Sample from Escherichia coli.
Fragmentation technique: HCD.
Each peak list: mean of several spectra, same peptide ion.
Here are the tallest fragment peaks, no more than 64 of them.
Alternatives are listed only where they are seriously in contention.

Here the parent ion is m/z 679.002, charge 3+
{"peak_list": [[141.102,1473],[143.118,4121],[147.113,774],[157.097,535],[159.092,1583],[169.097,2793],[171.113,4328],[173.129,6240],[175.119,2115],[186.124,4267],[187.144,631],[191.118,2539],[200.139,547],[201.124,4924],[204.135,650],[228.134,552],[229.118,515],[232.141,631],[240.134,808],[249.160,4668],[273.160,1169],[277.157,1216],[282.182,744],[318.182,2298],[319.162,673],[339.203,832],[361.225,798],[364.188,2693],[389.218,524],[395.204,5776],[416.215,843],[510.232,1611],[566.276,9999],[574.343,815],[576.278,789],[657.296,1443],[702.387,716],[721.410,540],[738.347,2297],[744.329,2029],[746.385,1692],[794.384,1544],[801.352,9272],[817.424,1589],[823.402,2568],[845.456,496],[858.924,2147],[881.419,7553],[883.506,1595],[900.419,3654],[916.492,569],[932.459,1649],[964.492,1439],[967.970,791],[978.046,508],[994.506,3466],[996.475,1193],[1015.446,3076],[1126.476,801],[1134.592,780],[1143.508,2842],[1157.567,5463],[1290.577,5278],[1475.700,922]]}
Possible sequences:
- VAFAGLK[+58.0055]FQDVGSFDYGR - firm, 99%
Molecular formula: C94H135N23O28; Calculated mass: 2033.9847 Da; Cleavages seen: 14 of 17; Protein match: Outer membrane porin C (ompC, P06996); Location: 96-113; Protein's organism: Escherichia coli; Order not shown by the fragments: V1-A2, G5-K7
Peaks accounted for: 143.118 = a(2)+, 171.113 = b(2)+, 175.119 = y(1)+, 232.141 = y(2)+, 318.182 = b(3)+, 361.225 = a(4)+, 389.218 = b(4)+, 395.204 = y(3)+, 510.232 = y(4)+, 657.296 = y(5)+, 744.329 = y(6)+, 801.352 = y(7)+, 900.419 = y(8)+, 1015.446 = y(9)+, 1126.476 = y(10)-NH3+, 1143.508 = y(10)+, 1290.577 = y(11)+